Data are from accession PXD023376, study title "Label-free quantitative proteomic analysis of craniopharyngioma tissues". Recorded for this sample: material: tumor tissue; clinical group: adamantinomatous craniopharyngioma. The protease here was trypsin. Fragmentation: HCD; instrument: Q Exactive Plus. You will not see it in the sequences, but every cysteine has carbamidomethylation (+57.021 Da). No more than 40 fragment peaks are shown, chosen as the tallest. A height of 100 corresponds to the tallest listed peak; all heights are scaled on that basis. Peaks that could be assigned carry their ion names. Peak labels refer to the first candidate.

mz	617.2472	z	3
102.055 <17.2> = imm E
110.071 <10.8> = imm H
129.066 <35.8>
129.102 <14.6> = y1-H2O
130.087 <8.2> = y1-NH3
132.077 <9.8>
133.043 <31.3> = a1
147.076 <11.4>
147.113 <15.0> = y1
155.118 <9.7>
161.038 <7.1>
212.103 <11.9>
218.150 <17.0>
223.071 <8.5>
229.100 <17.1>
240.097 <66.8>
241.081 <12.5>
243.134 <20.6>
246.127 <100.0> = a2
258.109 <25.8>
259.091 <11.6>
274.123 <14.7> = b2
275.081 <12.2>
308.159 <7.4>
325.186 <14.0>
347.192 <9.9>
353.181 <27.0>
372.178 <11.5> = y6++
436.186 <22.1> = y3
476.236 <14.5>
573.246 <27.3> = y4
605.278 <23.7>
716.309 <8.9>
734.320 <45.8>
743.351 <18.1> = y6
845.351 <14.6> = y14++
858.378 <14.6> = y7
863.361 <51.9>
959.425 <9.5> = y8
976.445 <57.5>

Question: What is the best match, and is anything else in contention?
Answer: CLNCNDNTDGIHCEK [firm]
Likely also present: EQLEEEEEAK (2+, m/z 617.28): y2 218.150, b2 258.109, y3 347.192, y4 476.236, y5 605.278, y6 734.320, y7 863.361, y8 976.445